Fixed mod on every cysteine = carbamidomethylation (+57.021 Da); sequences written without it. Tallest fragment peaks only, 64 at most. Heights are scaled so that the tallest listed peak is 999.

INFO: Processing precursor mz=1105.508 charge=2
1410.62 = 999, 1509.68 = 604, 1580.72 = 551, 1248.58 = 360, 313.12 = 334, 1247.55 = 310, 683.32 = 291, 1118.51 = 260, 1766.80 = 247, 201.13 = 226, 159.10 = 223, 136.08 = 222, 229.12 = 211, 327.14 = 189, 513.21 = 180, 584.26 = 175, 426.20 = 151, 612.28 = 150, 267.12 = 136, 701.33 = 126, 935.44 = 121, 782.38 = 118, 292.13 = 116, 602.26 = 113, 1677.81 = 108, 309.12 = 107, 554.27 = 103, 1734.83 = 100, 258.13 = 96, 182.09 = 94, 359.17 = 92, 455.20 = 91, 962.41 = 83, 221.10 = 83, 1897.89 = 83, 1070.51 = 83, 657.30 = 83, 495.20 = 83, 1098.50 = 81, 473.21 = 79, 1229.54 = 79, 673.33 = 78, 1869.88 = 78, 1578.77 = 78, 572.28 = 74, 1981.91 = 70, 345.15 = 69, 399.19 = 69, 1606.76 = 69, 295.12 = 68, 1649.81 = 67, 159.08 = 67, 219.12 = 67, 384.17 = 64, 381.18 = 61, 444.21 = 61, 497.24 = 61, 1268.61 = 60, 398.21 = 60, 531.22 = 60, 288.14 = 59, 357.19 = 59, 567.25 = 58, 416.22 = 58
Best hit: VEGGTWAVYERPNFAGYMY (prob. 0.99)
PTMs: none
Molecular formula: C103H140N24O29S
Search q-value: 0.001
Protein match: Gamma-crystallin S (CRYGS, P06504)
Species: Bos taurus
Neutral mass: 2209.001 Da
Cleavage: one end was not made by the enzyme
Assignments:
internal AGY 292.13
y2 313.12
internal WAV 357.19
internal TWA 359.17
a5 416.22
b5-H2O 426.20
b5 444.21
b6-H2O 612.28
b12^2+ 673.33
b7-H2O 683.32
b7 701.33
b8-H2O 782.38
y8 962.41
y9 1118.51
y10-H2O 1229.54
y10 1247.55
y11 1410.62
y12 1509.68
a14 1578.77
y13 1580.72
b14 1606.76
a15 1649.81
b15 1677.81
b16 1734.83
y14 1766.80
b17 1897.89

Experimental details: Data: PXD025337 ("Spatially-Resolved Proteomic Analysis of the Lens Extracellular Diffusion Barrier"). Origin (species): Bos taurus. Laser capture microdissection of three cortical regions; soluble and insoluble fractions prepared; reduction, alkylation, Lys-C/trypsin digestion; LC-MS/MS on Q Exactive Plus. The sample: material: lens cortex (laser capture microdissected). For digestion, trypsin was used. For these measurements the instrument was Q Exactive Plus and fragmentation was done by HCD.